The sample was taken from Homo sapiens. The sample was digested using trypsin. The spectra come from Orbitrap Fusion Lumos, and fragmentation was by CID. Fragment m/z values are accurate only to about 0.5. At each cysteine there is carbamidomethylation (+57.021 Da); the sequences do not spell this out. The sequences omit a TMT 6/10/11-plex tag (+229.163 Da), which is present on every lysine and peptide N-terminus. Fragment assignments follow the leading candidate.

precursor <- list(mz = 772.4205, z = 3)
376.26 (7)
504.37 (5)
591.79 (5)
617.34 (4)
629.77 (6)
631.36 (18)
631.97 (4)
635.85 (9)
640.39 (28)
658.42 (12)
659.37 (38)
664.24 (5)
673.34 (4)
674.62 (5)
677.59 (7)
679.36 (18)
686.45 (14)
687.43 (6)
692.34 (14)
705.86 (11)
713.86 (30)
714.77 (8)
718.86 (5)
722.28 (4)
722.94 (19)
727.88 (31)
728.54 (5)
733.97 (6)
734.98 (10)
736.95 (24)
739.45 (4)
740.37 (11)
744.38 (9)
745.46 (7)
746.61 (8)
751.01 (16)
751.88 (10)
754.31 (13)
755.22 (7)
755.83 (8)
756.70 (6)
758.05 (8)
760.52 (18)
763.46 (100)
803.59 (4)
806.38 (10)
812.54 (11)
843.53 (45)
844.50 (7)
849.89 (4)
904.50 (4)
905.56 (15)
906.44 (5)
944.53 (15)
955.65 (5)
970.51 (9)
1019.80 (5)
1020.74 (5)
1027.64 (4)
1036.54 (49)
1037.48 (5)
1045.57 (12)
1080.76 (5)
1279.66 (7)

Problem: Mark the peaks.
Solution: {"376.26": "y1", "504.37": "y2", "617.34": "y3", "843.53": "y5", "944.53": "y6", "1045.57": "y7", "591.79": "y8(2+)", "1279.66": "y9", "640.39": "y9(2+)", "705.86": "y10(2+)", "812.54": "y12(2+)", "692.34": "b4", "806.38": "b5", "905.56": "b6", "1036.54": "b7", "635.85": "b9(2+)", "686.45": "b10(2+)", "736.95": "b11(2+)", "849.89": "b13(2+)", "970.51": "b15(2+)", "1027.64": "y7-H2O", "631.36": "y9-H2O(2+)", "727.88": "b11-H2O(2+)", "746.61": "y11-H2O(2+) or y4", "844.50": "y5 iso1", "1037.48": "b7 iso1"}

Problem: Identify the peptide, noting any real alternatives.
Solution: SFLDNVMPHTTPELQK [99%]

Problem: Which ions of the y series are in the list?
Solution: y1, y2, y3, y5, y6, y7, y8, y9, y10 and y12.

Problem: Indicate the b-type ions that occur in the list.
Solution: b4, b5, b6, b7, b9, b10, b11, b13 and b15.

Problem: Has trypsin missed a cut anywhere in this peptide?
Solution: No missed sites.